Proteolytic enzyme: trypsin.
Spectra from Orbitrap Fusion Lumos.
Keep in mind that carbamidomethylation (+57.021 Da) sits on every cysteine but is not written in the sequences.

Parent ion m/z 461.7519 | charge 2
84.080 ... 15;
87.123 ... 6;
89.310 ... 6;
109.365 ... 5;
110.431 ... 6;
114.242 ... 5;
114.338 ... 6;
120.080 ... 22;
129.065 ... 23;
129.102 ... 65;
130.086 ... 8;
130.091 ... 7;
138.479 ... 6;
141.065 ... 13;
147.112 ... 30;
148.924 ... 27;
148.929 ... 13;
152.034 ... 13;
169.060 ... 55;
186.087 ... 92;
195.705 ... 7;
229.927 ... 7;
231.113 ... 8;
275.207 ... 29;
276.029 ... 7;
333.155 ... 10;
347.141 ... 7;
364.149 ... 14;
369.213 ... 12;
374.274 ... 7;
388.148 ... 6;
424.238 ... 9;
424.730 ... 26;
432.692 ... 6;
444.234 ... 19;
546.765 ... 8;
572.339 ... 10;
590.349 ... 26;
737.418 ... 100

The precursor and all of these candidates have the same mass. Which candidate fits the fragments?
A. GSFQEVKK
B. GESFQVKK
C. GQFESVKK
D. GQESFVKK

C. How many b and y ions does each candidate match? 3 for A, 3 for B, 8 for C and 6 for D.

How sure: 99%
Peak assignments:
mz,ion
147.112,y1 +K
275.207,y2 +K
374.274,y3 +V
590.349,y5 +ES
737.418,y6 +F
369.213,y6++
186.087,b2 +GQ
333.155,b3 +F
129.102,y1-H2O
130.086,y1-NH3
572.339,y5-H2O
424.238,y7-H2O++
424.730,y7-NH3++
169.060,b2-NH3
364.149,internal-FES
84.080,immonium K-NH3
120.080,immonium F